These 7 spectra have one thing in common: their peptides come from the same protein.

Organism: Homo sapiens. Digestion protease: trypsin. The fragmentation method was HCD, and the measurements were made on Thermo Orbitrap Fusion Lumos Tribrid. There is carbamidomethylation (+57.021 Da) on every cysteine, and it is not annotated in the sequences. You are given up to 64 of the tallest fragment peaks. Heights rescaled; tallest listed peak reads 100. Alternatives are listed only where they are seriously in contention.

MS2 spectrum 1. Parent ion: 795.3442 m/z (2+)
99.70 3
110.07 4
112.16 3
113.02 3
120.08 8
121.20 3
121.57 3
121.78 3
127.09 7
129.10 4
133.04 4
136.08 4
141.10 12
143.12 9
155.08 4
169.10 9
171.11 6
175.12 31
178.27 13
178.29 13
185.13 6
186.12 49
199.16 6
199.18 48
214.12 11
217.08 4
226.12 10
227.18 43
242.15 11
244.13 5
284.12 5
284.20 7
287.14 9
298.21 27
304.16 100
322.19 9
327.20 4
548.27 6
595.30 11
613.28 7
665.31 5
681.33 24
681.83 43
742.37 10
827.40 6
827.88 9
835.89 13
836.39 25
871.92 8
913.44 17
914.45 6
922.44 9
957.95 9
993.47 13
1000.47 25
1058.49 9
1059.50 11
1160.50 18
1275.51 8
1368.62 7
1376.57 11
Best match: NVTDCSGNFCLFR
Certainty: 99%
Other contenders: n/a
Explained peaks:
- a2, 186.12
- y1, 175.12
- y8, 1000.47
- y9, 1160.50
- y7, 913.44
- y11, 1376.57
- b2, 214.12
- y4, 595.30
- y5, 742.37
- y2, 322.19
- y10, 1275.51
- Imm-F, 120.08
- Imm-C(cam), 133.04

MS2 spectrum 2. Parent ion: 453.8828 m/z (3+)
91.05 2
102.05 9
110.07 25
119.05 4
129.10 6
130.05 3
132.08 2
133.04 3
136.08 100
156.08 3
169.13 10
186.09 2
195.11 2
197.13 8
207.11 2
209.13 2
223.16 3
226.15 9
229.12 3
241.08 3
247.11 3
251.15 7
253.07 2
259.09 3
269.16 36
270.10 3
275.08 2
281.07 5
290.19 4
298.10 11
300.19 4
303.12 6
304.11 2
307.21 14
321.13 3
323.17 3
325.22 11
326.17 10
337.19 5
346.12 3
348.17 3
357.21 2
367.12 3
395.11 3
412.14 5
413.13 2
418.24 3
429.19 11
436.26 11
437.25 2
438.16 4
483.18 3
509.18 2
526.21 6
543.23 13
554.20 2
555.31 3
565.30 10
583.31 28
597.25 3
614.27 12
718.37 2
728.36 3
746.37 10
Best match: KPVEEYANCHL
Certainty: 99%
Other contenders: n/a
Explained peaks:
- Imm-Y, 136.08
- y2, 269.16
- b5, 583.31
- Imm-H, 110.07
- b3-H2O, 307.21
- y4, 543.23
- y5, 614.27
- b3, 325.22
- b4-H2O, 436.26
- y3, 429.19
- internal CH, 298.10
- b5-H2O, 565.30
- b6, 746.37
- internal PVE, 326.17
- internal PV-CO, 169.13
- b2, 226.15
- Imm-E, 102.05
- internal PV, 197.13
- y2-H2O, 251.15
- y4-NH3, 526.21
- internal NCH, 412.14
- a5, 555.31
- internal ANCH, 483.18
- b6-H2O, 728.36
- internal EE, 259.09
- Imm-C(cam), 133.04
- internal CH-CO, 270.10
- y5-NH3, 597.25
- internal ANC, 346.12
- internal EE-H2O, 241.08
- internal VE, 229.12
- b2-NH3, 209.13
- a6, 718.37
- internal YANC, 509.18
- internal NC, 275.08
- internal AN, 186.09

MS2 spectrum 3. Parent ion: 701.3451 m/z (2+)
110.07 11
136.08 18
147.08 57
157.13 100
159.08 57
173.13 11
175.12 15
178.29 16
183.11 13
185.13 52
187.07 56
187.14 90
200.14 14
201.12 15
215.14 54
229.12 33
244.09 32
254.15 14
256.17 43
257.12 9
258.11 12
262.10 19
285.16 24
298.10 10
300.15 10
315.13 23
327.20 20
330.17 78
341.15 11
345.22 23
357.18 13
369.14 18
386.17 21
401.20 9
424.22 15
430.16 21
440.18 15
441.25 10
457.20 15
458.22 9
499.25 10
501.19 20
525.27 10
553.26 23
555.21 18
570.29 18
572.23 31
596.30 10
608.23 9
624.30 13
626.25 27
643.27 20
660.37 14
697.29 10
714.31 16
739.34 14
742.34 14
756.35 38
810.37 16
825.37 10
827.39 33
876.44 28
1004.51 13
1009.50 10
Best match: AIAANEADAVTLDAG
Certainty: 99%
Other contenders: n/a
Explained peaks:
- a2, 157.13
- internal TLD, 330.17
- y2, 147.08
- b2, 185.13
- b3, 256.17
- b8, 756.35
- b9, 827.39
- y3-H2O, 244.09
- b6-NH3, 553.26
- internal ANE, 315.13
- internal AANE, 386.17
- internal NEAD, 430.16
- b4, 327.20
- y3, 262.10
- b6, 570.29
- b9-NH3, 810.37
- b5-NH3, 424.22
- y4-H2O, 357.18
- b7-NH3, 624.30
- internal ADA, 258.11
- b5, 441.25
- b11-H2O, 1009.50
- internal LDA, 300.15
- internal AAN, 257.12
- y5-H2O, 458.22
- internal TLDA, 401.20

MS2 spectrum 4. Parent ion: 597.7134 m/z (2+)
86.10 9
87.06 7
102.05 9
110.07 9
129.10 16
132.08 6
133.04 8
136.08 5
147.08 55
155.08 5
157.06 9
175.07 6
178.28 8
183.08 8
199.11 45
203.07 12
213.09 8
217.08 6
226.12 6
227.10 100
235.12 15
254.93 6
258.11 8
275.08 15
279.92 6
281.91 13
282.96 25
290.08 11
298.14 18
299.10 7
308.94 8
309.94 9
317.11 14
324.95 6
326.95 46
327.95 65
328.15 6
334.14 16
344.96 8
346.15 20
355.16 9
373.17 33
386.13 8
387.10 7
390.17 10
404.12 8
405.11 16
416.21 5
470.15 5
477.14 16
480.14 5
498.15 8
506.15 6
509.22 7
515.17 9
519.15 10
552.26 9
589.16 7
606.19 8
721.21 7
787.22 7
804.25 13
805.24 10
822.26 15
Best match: SDNCEDTPEAG
Certainty: 99%
Other contenders: n/a
Explained peaks:
- y2, 147.08
- y4, 373.17
- internal PEA, 298.14
- b4, 477.14
- internal CED, 405.11
- b7, 822.26
- b3, 317.11
- b7-H2O, 804.25
- b2, 203.07
- b7-NH3, 805.24
- internal DNCE, 519.15
- y4-H2O, 355.16
- Imm-E, 102.05
- b5, 606.19
- internal NCE, 404.12
- y3-H2O, 258.11
- Imm-C(cam), 133.04
- b3-H2O, 299.10
- Imm-N, 87.06
- internal CED-H2O, 387.10
- b6, 721.21
- b5-NH3, 589.16
- a2, 175.07
- internal TPE, 328.15
- internal CEDT, 506.15

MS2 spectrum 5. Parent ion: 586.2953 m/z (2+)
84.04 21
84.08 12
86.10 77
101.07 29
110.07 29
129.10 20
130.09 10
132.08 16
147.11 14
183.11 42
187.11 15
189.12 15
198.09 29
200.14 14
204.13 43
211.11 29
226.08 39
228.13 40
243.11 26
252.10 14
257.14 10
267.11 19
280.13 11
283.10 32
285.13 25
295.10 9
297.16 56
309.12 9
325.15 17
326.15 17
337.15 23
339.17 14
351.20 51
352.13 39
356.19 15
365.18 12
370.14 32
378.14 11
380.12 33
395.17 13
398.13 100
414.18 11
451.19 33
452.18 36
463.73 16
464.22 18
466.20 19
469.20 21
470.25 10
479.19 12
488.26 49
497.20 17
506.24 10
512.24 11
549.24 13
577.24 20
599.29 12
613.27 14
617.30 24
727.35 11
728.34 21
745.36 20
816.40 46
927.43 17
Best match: LNQAQEHFGK
Certainty: 99%
Other contenders: n/a
Explained peaks:
- Imm-L/I, 86.10
- y3, 351.20
- y4, 488.26
- y7, 816.40
- y2, 204.13
- b2, 228.13
- Imm-H, 110.07
- b2-NH3, 211.11
- Imm-Q, 101.07
- y5, 617.30
- y6-NH3, 728.34
- Imm-E-H2O, 84.04
- y6, 745.36
- y1-H2O, 129.10
- internal AQEH, 466.20
- y8-NH3++, 464.22
- y8-NH3, 927.43
- y8-H2O++, 463.73
- b3, 356.19
- y2-NH3, 187.11
- y1, 147.11
- b3-NH3, 339.17
- a2, 200.14
- internal QEH, 395.17
- y5-H2O, 599.29
- Imm-K-NH3, 84.08
- internal EHF, 414.18
- y6-H2O, 727.35
- y4-H2O, 470.25
- y1-NH3, 130.09

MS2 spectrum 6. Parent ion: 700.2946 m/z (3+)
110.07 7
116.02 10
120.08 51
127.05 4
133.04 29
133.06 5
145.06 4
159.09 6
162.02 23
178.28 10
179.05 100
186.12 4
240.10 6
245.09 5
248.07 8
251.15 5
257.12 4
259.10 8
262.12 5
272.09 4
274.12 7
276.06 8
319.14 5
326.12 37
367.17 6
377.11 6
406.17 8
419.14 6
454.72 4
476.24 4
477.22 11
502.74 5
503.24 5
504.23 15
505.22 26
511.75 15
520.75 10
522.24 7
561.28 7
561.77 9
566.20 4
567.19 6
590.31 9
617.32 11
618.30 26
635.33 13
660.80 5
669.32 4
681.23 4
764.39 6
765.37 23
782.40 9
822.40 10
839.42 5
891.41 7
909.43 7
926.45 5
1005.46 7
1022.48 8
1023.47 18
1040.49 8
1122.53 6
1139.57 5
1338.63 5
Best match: QQQHLFGSNVTDCSGNFC
Certainty: 99%
Other contenders: n/a
Explained peaks:
- y1, 179.05
- Imm-F, 120.08
- y2, 326.12
- Imm-C(cam), 133.04
- b5-NH3, 618.30
- b4-NH3, 505.22
- b6-NH3, 765.37
- b9-NH3, 1023.47
- b9-H2O++, 511.75
- b4-H2O, 504.23
- b5, 635.33
- b5-H2O, 617.32
- b7-NH3, 822.40
- b9++, 520.75
- b10-NH3++, 561.77
- b6, 782.40
- internal CS, 248.07
- b9, 1040.49
- internal DC, 276.06
- internal GSN, 259.10
- b9-H2O, 1022.48
- internal FGSN, 406.17
- Imm-H, 110.07
- b10-H2O++, 561.28
- b4, 522.24
- b8-NH3, 909.43
- b2-NH3, 240.10
- b10-NH3, 1122.53
- b6-H2O, 764.39
- y5-NH3, 567.19
- internal CSGN, 419.14
- internal TDC, 377.11
- b3-H2O, 367.17
- internal GNF, 319.14
- internal HL, 251.15
- b8, 926.45
- internal NF, 262.12
- b10, 1139.57
- b12-NH3, 1338.63
- b7, 839.42
- b8-H2O++, 454.72
- y5-H2O, 566.20
- internal GS, 145.06
- b12-H2O++, 669.32
- b2, 257.12
- internal GS-H2O, 127.05

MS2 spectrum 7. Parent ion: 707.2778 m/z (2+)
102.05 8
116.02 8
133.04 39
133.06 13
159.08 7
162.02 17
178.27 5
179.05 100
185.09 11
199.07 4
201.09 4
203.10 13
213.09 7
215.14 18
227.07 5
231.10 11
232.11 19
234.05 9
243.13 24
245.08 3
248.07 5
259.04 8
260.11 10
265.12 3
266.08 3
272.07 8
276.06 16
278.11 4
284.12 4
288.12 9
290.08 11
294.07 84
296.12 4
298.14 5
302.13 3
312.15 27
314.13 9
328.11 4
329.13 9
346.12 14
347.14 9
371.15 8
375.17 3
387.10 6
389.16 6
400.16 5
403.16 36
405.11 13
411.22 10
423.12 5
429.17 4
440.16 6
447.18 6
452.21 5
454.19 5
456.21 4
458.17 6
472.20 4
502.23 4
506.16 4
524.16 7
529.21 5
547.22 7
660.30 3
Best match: IECVSAETTEDC
Certainty: 99%
Other contenders: n/a
Explained peaks:
- y1, 179.05
- y2, 294.07
- Imm-C(cam), 133.04
- b3, 403.16
- b2, 243.13
- internal CV-CO, 232.11
- a2, 215.14
- y2-H2O, 276.06
- internal TED, 346.12
- y3-H2O, 405.11
- internal TT, 203.10
- internal TT-H2O, 185.09
- internal EC, 290.08
- internal ET, 231.10
- internal CV, 260.11
- internal CVS, 347.14
- internal SAE, 288.12
- internal CVS-H2O, 329.13
- Imm-E, 102.05
- internal EC-H2O, 272.07
- y4, 524.16
- internal SA, 159.08
- internal ET-H2O, 213.09
- internal ED-H2O, 227.07
- y3, 423.12
- b4, 502.23
- internal AE, 201.09
- y4-H2O, 506.16
- internal AET-H2O, 284.12
- internal TED-H2O, 328.11
- b6, 660.30
- internal ED, 245.08
- internal AET, 302.13
- a3, 375.17

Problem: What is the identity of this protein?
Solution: Serotransferrin (TF, P02787).

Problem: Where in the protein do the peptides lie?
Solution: AIAANEADAVTLDAG (70-84), LNQAQEHFGK (286-295), IECVSAETTEDC (385-396), SDNCEDTPEAG (434-444), KPVEEYANCHL (588-598), QQQHLFGSNVTDCSGNFC (622-639), NVTDCSGNFCLFR (630-642).

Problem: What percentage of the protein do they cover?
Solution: 80/698 residues (11%).